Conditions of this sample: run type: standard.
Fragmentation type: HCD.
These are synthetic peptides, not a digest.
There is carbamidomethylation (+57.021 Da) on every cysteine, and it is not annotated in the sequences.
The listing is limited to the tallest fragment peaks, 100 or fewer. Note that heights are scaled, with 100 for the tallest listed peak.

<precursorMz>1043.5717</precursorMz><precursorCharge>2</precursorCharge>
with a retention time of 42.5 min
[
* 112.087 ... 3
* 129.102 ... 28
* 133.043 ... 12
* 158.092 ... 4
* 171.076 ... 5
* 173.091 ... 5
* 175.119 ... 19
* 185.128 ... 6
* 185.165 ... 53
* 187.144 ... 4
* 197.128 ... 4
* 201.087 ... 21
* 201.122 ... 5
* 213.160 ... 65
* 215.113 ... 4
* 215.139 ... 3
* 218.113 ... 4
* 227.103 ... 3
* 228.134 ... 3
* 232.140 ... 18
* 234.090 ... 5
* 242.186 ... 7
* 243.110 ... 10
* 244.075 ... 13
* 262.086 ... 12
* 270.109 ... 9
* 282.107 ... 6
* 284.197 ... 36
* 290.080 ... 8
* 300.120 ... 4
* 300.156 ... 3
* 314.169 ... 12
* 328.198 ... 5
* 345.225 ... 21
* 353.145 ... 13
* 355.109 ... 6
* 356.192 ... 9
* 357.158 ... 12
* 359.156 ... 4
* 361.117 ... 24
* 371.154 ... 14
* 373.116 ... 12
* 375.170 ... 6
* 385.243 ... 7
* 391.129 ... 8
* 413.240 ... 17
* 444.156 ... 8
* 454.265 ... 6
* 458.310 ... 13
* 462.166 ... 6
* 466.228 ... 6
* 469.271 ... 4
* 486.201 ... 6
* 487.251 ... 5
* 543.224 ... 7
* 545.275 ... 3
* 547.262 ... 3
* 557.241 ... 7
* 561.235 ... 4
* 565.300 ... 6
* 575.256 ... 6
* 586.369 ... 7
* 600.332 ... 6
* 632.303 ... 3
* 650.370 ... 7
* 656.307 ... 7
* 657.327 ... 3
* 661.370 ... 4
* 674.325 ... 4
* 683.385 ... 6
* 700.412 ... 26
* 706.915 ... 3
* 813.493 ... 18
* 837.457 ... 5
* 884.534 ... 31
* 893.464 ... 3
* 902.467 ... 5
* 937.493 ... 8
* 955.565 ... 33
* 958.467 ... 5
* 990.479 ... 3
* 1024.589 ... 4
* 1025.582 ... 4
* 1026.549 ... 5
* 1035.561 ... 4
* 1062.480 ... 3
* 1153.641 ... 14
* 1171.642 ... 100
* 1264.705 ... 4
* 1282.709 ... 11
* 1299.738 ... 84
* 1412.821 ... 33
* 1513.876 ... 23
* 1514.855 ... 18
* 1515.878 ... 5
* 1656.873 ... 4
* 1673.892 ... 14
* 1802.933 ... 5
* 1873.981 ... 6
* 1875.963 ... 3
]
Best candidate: VIAECTLKESAAINQILGR
Confidence in the match: very strong, 99%
Formula: C89H156N26O29S
Precursor mass error: +1.7 ppm
Intensity explained: 79%
Identified fragments:
| m/z | ion |
|---|---|
| 112.087 | immonium R-NH3 |
| 133.043 | immonium C(cam) |
| 158.092 | y1-NH3 |
| 173.091 | internal AE-CO |
| 175.119 | y1 |
| 185.128 | internal IA |
| 185.165 | a2 |
| 187.144 | internal TL-CO |
| 197.128 | internal TL-H2O |
| 201.087 | internal AE |
| 213.160 | b2 |
| 215.113 | y2-NH3 |
| 215.139 | internal TL |
| 228.134 | internal IN |
| 232.140 | y2 |
| 234.090 | internal CT-CO |
| 242.186 | internal LK |
| 243.110 | internal NQ |
| 244.075 | internal CT-H2O |
| 262.086 | internal CT |
| 284.197 | b3 |
| 290.080 | internal EC |
| 314.169 | internal IAE |
| 328.198 | y3-NH3 |
| 345.225 | y3 |
| 356.192 | internal INQ |
| 357.158 | internal CTL-H2O |
| 359.156 | internal ESAA |
| 361.117 | internal AEC |
| 373.116 | internal ECT-H2O |
| 375.170 | internal CTL |
| 385.243 | a4 |
| 391.129 | internal ECT |
| 413.240 | b4 |
| 458.310 | y4 |
| 462.166 | internal AECT |
| 586.369 | y5 |
| 650.370 | y12^2 |
| 656.307 | b6-H2O |
| 674.325 | b6 |
| 683.385 | y6-NH3 |
| 700.412 | y6 |
| 706.915 | y13^2 |
| 813.493 | y7 |
| 837.457 | y15^2 |
| 884.534 | y8 |
| 893.464 | y16-NH3^2 |
| 937.493 | y17^2 |
| 955.565 | y9 |
| 1024.589 | y10-H2O |
| 1025.582 | y10-NH3 |
| 1153.641 | y11-H2O |
| 1171.642 | y11 |
| 1282.709 | y12-NH3 |
| 1299.738 | y12 |
| 1412.821 | y13 |
| 1513.876 | y14 |
| 1656.873 | y15-NH3 |
| 1673.892 | y15 |
| 1802.933 | y16 |
| 1873.981 | y17 |